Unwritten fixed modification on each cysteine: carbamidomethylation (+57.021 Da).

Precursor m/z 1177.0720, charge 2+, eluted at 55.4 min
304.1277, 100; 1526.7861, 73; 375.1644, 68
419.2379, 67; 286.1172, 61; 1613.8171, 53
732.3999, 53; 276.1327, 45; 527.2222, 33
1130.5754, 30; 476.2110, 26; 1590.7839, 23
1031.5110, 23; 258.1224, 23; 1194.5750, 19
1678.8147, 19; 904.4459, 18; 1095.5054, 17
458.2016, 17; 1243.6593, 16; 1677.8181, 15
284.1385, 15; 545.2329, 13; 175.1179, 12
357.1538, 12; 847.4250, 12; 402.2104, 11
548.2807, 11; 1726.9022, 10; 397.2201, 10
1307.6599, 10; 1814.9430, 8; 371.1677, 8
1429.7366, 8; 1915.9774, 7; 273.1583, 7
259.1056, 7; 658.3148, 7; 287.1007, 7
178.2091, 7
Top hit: [Acetyl]-NFATSISPWIVTM[Oxidation]DALEPFR, probability 85%
Modified residues: acetylation on the N-terminus and oxidation on M13
Elemental formula: C108H161N25O32S
Precursor error: -7.0 ppm
Matched intensity: 89%
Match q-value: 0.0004
Taxon: Flavobacterium johnsoniae
Measured neutral mass: 2352.129 Da
Order taken from the database: N1-F2, S5-I6, P8-W9, T12-M13, A15-L16, P18-F19
Annotation:
- y1, 175.1179
- a2, 276.1327
- int(PW), 284.1385
- b2-H2O, 286.1172
- b2-NH3, 287.1007
- b2, 304.1277
- b3-H2O, 357.1538
- int(SPW), 371.1677
- b3, 375.1644
- int(PWI), 397.2201
- y3-NH3, 402.2104
- y3, 419.2379
- b4-H2O, 458.2016
- b4, 476.2110
- b5-H2O, 545.2329
- y4, 548.2807
- b6-H2O, 658.3148
- y6, 732.3999
- y7, 847.4250
- y9-CH4SO, 1031.5110
- y9, 1095.5054
- y10-CH4SO, 1130.5754
- y10, 1194.5750
- y11-CH4SO, 1243.6593
- y11, 1307.6599
- y12-CH4SO, 1429.7366
- y13-CH4SO, 1526.7861
- y13, 1590.7839
- y14-CH4SO, 1613.8171
- y14, 1677.8181
- y14 M+1, 1678.8147
- y15-CH4SO, 1726.9022

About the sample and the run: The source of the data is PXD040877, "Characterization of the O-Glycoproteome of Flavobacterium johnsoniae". Derived from Flavobacterium johnsoniae UW101. The sample: strain: UW101; material: soluble fraction; extract: SDS-PAGE gel bands, trypsin digest. Protein cleavage by trypsin. The experiment used Orbitrap Fusion Lumos as its mass spectrometer.